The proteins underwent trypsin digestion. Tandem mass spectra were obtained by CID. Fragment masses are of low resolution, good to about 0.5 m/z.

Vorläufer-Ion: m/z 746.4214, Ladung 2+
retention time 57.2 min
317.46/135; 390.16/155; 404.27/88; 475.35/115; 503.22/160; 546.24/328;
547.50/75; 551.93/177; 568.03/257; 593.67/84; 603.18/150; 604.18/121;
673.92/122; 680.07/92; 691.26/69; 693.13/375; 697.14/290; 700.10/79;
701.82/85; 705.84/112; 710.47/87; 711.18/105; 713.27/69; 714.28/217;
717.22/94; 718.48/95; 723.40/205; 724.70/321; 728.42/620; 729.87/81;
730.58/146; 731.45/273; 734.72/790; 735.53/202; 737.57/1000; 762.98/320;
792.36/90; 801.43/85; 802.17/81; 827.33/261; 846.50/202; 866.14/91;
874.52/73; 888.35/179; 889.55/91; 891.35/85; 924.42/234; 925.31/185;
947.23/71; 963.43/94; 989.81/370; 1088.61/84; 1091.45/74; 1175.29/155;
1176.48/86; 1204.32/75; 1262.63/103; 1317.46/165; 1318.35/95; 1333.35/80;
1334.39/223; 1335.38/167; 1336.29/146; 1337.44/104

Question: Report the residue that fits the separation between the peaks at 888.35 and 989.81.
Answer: Gap 101.46: threonine (T), residue mass 101.05.

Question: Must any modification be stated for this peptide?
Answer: Yes. To be listed: a TMT 6/10/11-plex tag on the N-terminus.

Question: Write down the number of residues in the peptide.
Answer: It contains 12 residues.

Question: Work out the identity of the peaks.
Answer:
mz,ion
404.27,b2+
475.35,a3+
503.22,b3+
691.26,b5+
700.10,y6+
737.57,parent-H2O++
792.36,b6+
801.43,y7+
888.35,y8+
889.55,y8+ isotope
963.43,b8+
989.81,y9+
1088.61,y10+
1091.45,b9+
1175.29,y11+
1176.48,y11+ isotope
1204.32,b10+
1317.46,b11+
1318.35,b11+ isotope

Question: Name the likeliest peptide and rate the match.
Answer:
1) [TMT6plex]-SSVTSTGNQLLR | 99%

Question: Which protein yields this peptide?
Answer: Nesprin-1 (Syne1, Q6ZWR6, Mus musculus), residues 6860 to 6871.

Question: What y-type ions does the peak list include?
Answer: y6, y7, y8, y9, y10 and y11.

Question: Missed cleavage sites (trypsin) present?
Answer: Zero missed sites.